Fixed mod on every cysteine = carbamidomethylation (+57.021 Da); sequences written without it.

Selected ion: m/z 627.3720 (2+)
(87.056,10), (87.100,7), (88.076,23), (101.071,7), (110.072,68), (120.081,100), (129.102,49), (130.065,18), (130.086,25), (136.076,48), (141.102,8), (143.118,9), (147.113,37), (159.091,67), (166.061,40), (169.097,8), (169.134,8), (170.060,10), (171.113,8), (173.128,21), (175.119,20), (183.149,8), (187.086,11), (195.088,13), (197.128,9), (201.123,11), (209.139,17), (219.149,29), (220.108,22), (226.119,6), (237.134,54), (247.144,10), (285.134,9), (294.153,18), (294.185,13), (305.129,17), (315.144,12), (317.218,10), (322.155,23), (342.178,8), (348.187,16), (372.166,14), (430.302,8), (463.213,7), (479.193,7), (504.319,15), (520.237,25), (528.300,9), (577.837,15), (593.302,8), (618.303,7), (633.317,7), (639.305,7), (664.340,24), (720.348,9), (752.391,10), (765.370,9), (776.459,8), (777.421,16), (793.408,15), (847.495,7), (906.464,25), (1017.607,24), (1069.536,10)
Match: VHGLAGAFALGIK - 0.50; or VHGLAGAFALGLK - 0.50
The I/L forms fit the peaks equally well.
Ions assigned for the first candidate:
110.07	immonium H
120.08	immonium F
129.10	y1-H2O+
130.09	y1-NH3+
147.11	y1+
209.14	a2+
237.13	b2+
294.15	b3+
317.22	y3+
430.30	y4+
577.84	y12++
776.46	y8+
847.50	y9+
1017.61	y11+
Probable second peptide in the scan: WYEIASFPSR (2+, m/z 628.31): y1+ 175.12, b3+ 479.19, y5+ 593.30, y6+ 664.34, y7+ 777.42, y8+ 906.46, y9+ 1069.54

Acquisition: Sample source (organism): Glycine max. Experimental condition: material: leaf; setting: growth chamber, vermiculite; time: 28 days after planting. Proteins were cut into peptides with trypsin. Instrument | Q Exactive HF.